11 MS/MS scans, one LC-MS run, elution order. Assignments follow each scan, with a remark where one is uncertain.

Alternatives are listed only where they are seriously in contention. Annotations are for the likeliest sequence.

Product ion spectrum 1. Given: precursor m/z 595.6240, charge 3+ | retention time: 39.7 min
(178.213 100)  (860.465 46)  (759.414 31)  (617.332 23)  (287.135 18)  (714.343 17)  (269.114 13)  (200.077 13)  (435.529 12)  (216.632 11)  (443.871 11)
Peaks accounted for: y4 = 617.332 | y6 +AA = 759.414 | y7 +T = 860.465 | y12 2+ = 714.343 | b3 +TGQ = 287.135
Top candidate: TGQAPGYSYTAANK(gg)NK
Estimated confidence: very likely, 90%
Modifications: a diglycine remnant of ubiquitin on K14 | Elemental formula: C76H117N23O27

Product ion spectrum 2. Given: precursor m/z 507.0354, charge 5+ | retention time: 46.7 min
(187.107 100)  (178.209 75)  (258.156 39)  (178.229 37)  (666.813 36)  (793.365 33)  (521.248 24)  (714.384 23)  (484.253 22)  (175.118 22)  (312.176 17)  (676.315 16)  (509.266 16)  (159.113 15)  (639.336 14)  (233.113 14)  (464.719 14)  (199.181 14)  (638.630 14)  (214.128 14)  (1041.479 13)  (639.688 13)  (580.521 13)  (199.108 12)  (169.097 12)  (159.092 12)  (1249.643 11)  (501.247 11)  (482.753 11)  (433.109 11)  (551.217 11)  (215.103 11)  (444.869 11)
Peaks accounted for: y1 +R = 175.118 | y2 +H = 312.176 | y6 = 793.365 | y8 +TF = 1041.479 | y8 2+ = 521.248 | y10 2+ +FY = 676.315 | b2 +DV = 215.103 | a2 = 187.107
Top candidate: DVTNNQEK(gg)HFYTFTNEHHR
Estimated confidence: very likely, 90%
Modifications: a diglycine remnant of ubiquitin on K8 | Elemental formula: C109H155N35O36

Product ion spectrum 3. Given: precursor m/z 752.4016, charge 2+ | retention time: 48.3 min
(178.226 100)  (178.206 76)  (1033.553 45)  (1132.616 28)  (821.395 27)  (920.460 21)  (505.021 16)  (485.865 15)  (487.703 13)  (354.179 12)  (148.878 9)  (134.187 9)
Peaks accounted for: y7 = 821.395 | y8 +V = 920.460 | y9 +L = 1033.553 | y10 +V = 1132.616 | b2-H2O = 354.179
Top candidate: EK(gg)VLVTTNVC(cam)AR
Estimated confidence: very likely, 90%
Modifications: a diglycine remnant of ubiquitin on K2 and carbamidomethylation on C10 | Elemental formula: C62H110N20O21S

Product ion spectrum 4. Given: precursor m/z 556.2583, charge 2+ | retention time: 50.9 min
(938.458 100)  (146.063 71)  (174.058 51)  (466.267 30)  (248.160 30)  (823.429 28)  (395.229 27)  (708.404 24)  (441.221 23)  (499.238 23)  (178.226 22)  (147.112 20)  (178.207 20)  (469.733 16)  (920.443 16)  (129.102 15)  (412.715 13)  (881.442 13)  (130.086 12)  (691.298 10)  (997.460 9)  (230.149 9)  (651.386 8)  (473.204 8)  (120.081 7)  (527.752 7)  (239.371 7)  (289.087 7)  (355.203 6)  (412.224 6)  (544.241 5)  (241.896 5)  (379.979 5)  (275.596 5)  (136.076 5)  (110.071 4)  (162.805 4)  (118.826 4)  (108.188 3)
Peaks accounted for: y1 +K = 147.112 | y2 +T = 248.160 | y3 +F = 395.229 | y4 +A = 466.267 | y5 +K(gg) = 708.404 | y6 +D = 823.429 | y6 2+ = 412.224 | y7 +D = 938.458 | y7 2+ = 469.733 | b1 +(ac)-M = 174.058 | b2 +D = 289.087 | y1-H2O = 129.102 | y1-NH3 = 130.086 | y2-H2O = 230.149 | y7-H2O = 920.443 | a1 = 146.063 | immonium F = 120.081
Top candidate: (ac)-MDDK(gg)AFTK
Estimated confidence: near certain, 99%
Modifications: acetylation on the N-terminus and a diglycine remnant of ubiquitin on K4 | Elemental formula: C47H74N12O17S

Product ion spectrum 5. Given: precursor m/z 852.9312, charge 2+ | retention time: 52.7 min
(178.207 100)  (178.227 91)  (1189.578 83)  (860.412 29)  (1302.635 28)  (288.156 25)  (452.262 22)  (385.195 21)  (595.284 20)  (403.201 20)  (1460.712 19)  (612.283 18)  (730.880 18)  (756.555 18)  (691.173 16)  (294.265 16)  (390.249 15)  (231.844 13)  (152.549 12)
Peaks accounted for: y4 = 452.262 | y5 +C(cam) = 612.283 | y7 +TF = 860.412 | y9 +SK(gg) = 1189.578 | y9 2+ = 595.284 | y12 +SAI = 1460.712 | y12 2+ = 730.880 | b4 = 403.201 | b4-H2O = 385.195
Top candidate: LMSAISK(gg)TFC(cam)PAHK
Estimated confidence: very likely, 90%
Modifications: a diglycine remnant of ubiquitin on K7 and carbamidomethylation on C10 | Elemental formula: C74H121N21O21S2

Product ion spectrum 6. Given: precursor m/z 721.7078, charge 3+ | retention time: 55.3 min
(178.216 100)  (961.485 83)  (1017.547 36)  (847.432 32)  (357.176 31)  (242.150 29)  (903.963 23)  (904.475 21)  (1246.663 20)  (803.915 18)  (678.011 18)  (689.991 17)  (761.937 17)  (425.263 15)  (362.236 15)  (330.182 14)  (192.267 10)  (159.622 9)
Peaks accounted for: y3 +SKK = 362.236 | y11 = 1246.663 | y14 2+ +SC(cam)I = 803.915 | y15 2+ +S = 847.432 | y16 2+ +L = 903.963 | y17 2+ +D = 961.485 | b2 +LQ = 242.150 | b3 +D = 357.176
Top candidate: LQDLSSC(cam)ITQGK(gg)DAAVSKK
Estimated confidence: likely, 70%
Alternative assignments: LQDLSSC(cam)ITQGKDAAVSK(gg)K [long shot, 15%]

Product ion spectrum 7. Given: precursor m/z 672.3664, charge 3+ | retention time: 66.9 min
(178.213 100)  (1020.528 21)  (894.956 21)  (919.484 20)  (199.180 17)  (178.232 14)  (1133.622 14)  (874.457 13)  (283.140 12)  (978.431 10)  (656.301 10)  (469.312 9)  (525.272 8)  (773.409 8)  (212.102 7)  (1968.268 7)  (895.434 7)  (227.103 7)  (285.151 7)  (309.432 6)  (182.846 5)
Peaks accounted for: y8 = 919.484 | y9 +T = 1020.528 | y10 +L = 1133.622 | y16 2+ = 894.956 | y14-NH3 2+ = 773.409 | a2 = 199.180
Top candidate: ILPEQGLMLTGSADK(gg)TVK
Estimated confidence: toss-up, 55%

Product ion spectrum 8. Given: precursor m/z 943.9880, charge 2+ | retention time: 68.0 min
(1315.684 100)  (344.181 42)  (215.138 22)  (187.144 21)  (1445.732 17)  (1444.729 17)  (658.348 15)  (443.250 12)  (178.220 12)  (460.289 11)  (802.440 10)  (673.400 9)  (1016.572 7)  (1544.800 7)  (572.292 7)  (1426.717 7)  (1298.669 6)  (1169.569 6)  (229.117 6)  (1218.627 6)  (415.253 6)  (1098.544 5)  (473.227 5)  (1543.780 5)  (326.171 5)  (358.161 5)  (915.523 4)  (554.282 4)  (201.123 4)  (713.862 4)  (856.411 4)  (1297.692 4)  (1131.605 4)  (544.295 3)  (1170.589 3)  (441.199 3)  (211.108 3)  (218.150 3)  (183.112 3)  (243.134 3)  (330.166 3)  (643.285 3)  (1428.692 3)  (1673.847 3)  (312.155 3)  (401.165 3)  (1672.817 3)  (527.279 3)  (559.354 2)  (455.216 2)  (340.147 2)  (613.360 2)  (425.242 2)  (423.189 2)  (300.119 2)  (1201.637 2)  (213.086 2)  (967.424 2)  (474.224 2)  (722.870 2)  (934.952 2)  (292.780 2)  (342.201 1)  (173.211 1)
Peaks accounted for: y9 = 1315.684 | y9 2+ = 658.348 | y10 +E = 1444.729 | y10 2+ = 722.870 | b2 +DL = 229.117 | b3 +T = 330.166 | b4 +L = 443.250 | b5 +E = 572.292 | b10 = 1170.589 | y9-NH3 = 1298.669 | y10-H2O = 1426.717 | y10-H2O 2+ = 713.862 | b2-H2O = 211.108 | b3-H2O = 312.155 | b4-H2O = 425.242 | b5-H2O = 554.282 | a2 = 201.123 | a4 = 415.253 | a5 = 544.295 | internal LT-CO = 187.144 | internal LT = 215.138 | internal LE = 243.134 | internal TLE-H2O = 326.171 | internal TLE = 344.181 | internal TLEE = 473.227 | y10 isotope = 1445.732
Top candidate: DLTLEENQVKK(gg)YHR
Estimated confidence: toss-up, 50%
Alternative assignments: DLTLEENQVK(gg)KYHR [long shot, 35%]

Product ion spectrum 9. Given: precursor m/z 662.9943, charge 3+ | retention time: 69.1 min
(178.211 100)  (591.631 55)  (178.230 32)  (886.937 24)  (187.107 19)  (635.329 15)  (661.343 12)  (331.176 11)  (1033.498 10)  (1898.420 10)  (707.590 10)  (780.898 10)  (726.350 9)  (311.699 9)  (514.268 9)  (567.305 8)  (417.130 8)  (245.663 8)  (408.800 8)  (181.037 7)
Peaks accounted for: y4 = 514.268 | y5 +F = 661.343 | y5 2+ = 331.176 | y9 = 1033.498 | y12 2+ +WK(gg)V = 780.898 | y14 2+ +PD = 886.937 | y14 3+ = 591.631 | a2 = 187.107
Top candidate: DVPDWK(gg)VGESVFHTTR
Estimated confidence: very likely, 90%
Modifications: a diglycine remnant of ubiquitin on K6 | Elemental formula: C88H131N25O28

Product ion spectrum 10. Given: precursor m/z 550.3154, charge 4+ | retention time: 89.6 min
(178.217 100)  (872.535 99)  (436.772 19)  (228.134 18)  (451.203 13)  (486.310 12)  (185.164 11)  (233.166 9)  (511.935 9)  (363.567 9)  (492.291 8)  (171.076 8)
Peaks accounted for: y7 = 872.535 | y7 2+ = 436.772 | y8 2+ +V = 486.310
Top candidate: NNEVKNALSRTVSK(gg)ALALR
Estimated confidence: toss-up, 60%

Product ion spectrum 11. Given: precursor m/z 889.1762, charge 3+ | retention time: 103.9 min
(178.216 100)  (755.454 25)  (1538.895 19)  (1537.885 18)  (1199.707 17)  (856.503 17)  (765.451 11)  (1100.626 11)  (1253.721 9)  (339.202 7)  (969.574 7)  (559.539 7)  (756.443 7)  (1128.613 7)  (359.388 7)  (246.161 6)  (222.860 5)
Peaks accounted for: y5 = 755.454 | y6 +T = 856.503 | y7 +L = 969.574 | y8 +M = 1100.626 | y9 +V = 1199.707 | y12 +PIQ = 1537.885 | b11 = 1128.613 | internal PIQ = 339.202 | y12 isotope = 1538.895
Top candidate: YSLPASPSVILPIQVMLTPLQK(gg)R
Estimated confidence: very likely, 90%
Modifications: a diglycine remnant of ubiquitin on K22 | Elemental formula: C122H205N31O33S

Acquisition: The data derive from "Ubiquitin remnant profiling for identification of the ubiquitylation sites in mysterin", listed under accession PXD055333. The origin of the sample is Homo sapiens. Recorded for this sample: strain: HEK293T; material: cells; genotype: mysterin RZ finger mutant (H4509A) overexpression; extract: K-ε-GG ubiquitin remnant peptide enrichment. Enzyme used for proteolysis: trypsin. Acquisition details: instrument Orbitrap Fusion Lumos, fragmentation HCD.